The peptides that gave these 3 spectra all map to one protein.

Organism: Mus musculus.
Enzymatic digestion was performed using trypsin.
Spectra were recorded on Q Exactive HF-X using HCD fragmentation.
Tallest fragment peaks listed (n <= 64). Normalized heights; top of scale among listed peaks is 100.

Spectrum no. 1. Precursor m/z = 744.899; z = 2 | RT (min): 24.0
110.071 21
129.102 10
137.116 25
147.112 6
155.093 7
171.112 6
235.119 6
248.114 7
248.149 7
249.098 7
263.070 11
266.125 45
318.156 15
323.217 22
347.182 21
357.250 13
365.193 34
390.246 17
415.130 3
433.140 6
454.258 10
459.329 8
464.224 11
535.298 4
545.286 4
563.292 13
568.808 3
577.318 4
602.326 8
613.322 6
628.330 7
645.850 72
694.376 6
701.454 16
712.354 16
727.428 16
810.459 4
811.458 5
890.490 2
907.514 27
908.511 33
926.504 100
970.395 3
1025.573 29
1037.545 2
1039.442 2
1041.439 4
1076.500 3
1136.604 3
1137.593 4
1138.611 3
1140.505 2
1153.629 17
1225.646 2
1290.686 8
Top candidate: TPHQVPVQPDKSR (prob. 99%)
Assignments: {"110.07": "imm H", "171.11": "a2", "235.12": "int. PH", "266.13": "int. HQ", "318.16": "b3-18", "365.19": "int. HQV", "390.25": "y3", "464.22": "b4", "535.30": "a5", "545.29": "b5-18", "563.29": "b5", "568.81": "y10-17^2", "577.32": "y10^2", "602.33": "y5", "645.85": "y11^2", "694.38": "y12^2", "926.50": "y8", "1025.57": "y9", "1136.60": "y10-17", "1153.63": "y10", "1290.69": "y11"}

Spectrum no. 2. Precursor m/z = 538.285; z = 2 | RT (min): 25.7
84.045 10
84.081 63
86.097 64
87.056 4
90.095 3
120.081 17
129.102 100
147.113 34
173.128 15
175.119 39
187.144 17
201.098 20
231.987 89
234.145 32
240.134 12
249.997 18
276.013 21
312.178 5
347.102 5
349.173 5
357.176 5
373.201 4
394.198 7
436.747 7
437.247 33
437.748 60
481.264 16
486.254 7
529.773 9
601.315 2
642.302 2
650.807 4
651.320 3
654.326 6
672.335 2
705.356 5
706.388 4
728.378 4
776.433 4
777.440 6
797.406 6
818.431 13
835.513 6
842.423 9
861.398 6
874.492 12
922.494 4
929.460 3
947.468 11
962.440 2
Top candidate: KELDQLDSK (prob. 99%)
Assignments: {"84.05": "imm E-18", "84.08": "imm K-17", "86.10": "imm L/I", "129.10": "y1-18", "147.11": "y1", "234.15": "y2", "240.13": "b2-18", "349.17": "y3", "357.18": "int. LDQ", "486.25": "b4", "529.77": "prec-17^2", "818.43": "y7", "842.42": "b7", "929.46": "b8", "947.47": "y8"}

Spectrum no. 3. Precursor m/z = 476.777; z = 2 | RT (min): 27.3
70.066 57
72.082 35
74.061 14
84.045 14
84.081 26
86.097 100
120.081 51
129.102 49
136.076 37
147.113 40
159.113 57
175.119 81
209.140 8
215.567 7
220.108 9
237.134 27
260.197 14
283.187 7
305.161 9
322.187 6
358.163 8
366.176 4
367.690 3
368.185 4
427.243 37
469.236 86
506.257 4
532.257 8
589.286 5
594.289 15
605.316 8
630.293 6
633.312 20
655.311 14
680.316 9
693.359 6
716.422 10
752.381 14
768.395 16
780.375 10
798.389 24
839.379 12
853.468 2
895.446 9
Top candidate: VHEEVVLK (prob. 99%)
Assignments: {"72.08": "imm V", "84.05": "imm E-18", "84.08": "imm K-17", "86.10": "imm L/I", "129.10": "y1-18", "147.11": "y1", "209.14": "a2", "237.13": "b2", "260.20": "y2", "358.16": "int. EEV", "366.18": "b3", "427.24": "y7^2", "594.29": "b5", "693.36": "b6", "716.42": "y6"}

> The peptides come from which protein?
Pre-mRNA cleavage complex 2 protein Pcf11 (Pcf11, G3X9Z4).